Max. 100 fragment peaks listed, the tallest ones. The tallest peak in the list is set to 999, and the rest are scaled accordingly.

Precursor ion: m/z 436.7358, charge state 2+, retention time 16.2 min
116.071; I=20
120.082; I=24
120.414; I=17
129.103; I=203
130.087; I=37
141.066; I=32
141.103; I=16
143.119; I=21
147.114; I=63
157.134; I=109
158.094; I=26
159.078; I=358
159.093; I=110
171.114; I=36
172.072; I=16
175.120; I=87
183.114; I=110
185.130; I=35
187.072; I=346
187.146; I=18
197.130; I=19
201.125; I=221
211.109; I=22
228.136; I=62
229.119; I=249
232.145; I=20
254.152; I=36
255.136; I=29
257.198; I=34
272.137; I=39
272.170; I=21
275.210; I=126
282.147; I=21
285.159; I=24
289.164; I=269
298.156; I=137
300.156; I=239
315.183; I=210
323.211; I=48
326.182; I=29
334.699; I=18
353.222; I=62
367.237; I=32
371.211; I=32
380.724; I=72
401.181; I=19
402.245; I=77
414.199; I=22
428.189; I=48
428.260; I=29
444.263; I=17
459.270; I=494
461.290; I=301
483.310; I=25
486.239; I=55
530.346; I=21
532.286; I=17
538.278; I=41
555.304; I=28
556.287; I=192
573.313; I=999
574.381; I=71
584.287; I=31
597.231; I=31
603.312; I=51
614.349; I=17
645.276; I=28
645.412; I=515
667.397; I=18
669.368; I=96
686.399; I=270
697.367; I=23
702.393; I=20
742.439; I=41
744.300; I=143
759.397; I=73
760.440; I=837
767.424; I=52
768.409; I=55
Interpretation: DALNGLGGR [near certain, 99%]
Modified residues: none; Elemental formula: C35H61N13O13; Calculated monoisotopic mass: 871.4512 Da; Mass error: +6.7 ppm; Cleavages seen: 7 of 8; Protein: Uncharacterized protein (C3Y92_19130, A0A4P6HUQ9); Location: 736-744
Matched peaks: int GL-CO at 143.119, int AL-CO at 157.134, y1-NH3 at 158.094, a2 at 159.078, int GL at 171.114, int NG at 172.072, y1 at 175.120, int AL at 185.130, b2 at 187.072, int LN at 228.136, y2 at 232.145, y3-NH3 at 272.137, b3-H2O at 282.147, int LNG at 285.159, y3 at 289.164, b3 at 300.156, y4 at 402.245, b4 at 414.199, y5 at 459.270, y6-NH3 at 556.287, y6 at 573.313, y7-NH3 at 669.368, y7 at 686.399

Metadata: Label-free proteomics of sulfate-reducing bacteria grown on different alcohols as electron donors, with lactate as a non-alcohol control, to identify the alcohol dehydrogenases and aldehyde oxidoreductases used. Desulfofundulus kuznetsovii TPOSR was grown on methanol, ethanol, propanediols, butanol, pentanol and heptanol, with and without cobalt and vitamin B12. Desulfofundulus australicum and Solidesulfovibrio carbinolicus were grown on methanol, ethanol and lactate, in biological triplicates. Sample conditions: material: cells; genotype: wild type; treatment: electron donor: ethanol; dose: 20 mM; medium: sulfate basal medium with cobalt and vitamin B12; time: mid-exponential phase. The proteins were cleaved with trypsin. Fragmentation by HCD; spectra measured on Orbitrap Exploris 480.